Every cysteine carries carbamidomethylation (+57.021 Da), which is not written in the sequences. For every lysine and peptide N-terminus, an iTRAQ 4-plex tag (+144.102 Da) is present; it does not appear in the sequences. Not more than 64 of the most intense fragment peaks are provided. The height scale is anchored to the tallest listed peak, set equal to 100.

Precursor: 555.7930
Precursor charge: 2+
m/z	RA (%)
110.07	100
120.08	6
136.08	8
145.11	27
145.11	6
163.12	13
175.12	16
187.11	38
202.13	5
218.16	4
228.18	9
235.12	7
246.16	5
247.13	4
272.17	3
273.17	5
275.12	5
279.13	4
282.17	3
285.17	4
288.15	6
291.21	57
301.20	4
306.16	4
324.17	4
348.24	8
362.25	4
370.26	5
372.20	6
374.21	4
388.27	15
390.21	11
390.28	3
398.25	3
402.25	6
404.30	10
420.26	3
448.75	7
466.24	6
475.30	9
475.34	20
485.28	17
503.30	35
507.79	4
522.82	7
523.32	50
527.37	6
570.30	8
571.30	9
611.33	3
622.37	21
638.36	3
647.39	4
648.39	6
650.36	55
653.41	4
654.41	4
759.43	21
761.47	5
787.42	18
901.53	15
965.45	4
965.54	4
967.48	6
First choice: TGSLFHHPA - confident, 98%
Molecular formula: C48[13C]3H75N14[15N]O13; Intensity explained: 50%; Backbone bonds with an ion: 6 of 8; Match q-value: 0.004; From protein: Proline dehydrogenase 1, mitochondrial (Prodh, Q9WU79); Protein positions: 591-599; Species: Mus musculus; Neutral mass: 1109.571 Da; Order not shown by the fragments: G2-S3, P8-A9
Fragment ions: 110.07 = imm H | 120.08 = imm F | 145.11 = cleaved tag | 187.11 = y2 | 218.16 = a1 | 246.16 = b1 | 285.17 = b2-H2O | 306.16 = y3-H2O | 324.17 = y3 | 372.20 = b3-H2O | 390.21 = b3 | 475.30 = a4 | 485.28 = b4-H2O | 503.30 = b4 | 622.37 = a5 | 650.36 = b5 | 759.43 = a6 | 787.42 = b6

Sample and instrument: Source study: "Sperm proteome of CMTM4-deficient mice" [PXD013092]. Species of origin: Mus musculus. The sample: material: sperm; itraq mix: Cmtm4 knockout and wild type. The digest was prepared with trypsin. Spectra from Q Exactive.